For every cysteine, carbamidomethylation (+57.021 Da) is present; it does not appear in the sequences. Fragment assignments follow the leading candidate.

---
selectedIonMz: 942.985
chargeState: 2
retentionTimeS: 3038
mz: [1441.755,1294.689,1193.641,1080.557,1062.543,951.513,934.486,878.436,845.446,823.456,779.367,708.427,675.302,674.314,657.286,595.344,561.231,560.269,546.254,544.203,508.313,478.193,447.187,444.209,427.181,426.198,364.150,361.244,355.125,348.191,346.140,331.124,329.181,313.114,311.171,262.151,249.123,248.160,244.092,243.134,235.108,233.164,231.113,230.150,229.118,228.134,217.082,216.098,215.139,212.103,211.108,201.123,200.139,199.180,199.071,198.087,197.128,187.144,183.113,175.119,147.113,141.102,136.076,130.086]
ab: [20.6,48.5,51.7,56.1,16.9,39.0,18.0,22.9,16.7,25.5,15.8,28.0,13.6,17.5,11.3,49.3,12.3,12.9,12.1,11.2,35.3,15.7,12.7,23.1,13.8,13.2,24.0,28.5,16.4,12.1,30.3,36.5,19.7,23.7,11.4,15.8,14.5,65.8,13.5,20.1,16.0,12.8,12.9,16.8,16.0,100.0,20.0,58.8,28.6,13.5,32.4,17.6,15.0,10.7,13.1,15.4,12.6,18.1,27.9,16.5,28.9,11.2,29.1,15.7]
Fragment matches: {"y1-NH3": 130.086, "y1": 147.113, "int(LS-H2O)": 183.113, "int(TL-CO)": 187.144, "int(TL-H2O)": 197.128, "int(NT-H2O)": 198.087, "int(TD-H2O)": 199.071, "a2": 200.139, "int(LS)": 201.123, "b2-NH3": 211.108, "int(TL)": 215.139, "int(NT)": 216.098, "int(TD)": 217.082, "b2": 228.134, "int(DL)": 229.118, "y2-H2O": 230.150, "int(FT-H2O)": 231.113, "int(SF)": 235.108, "int(LE)": 243.134, "int(QD)": 244.092, "y2": 248.160, "int(FT)": 249.123, "b3-H2O": 311.171, "int(NTD-H2O)": 313.114, "b3": 329.181, "int(NTD)": 331.124, "int(TDF-H2O)": 346.140, "int(LSF)": 348.191, "y3": 361.244, "int(TDF)": 364.150, "b4-H2O": 426.198, "b4-NH3": 427.181, "b4": 444.209, "int(NTDF)": 478.193, "y4": 508.313, "y5": 595.344, "b6-H2O": 674.314, "b6-NH3": 675.302, "y6": 708.427, "y7": 823.456, "y8": 951.513, "y9-H2O": 1062.543, "y9": 1080.557, "y10": 1193.641, "y11": 1294.689, "y12": 1441.755}
Putative IDs:
  INTDFTLEQDLSFITK (99%)
PTMs: none; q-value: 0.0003; Measured neutral mass: 1883.955 Da; Residues the ladder does not order: I1-N2

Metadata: Proteins were subjected to digestion with trypsin. How were the spectra acquired? On Q Exactive, using HCD.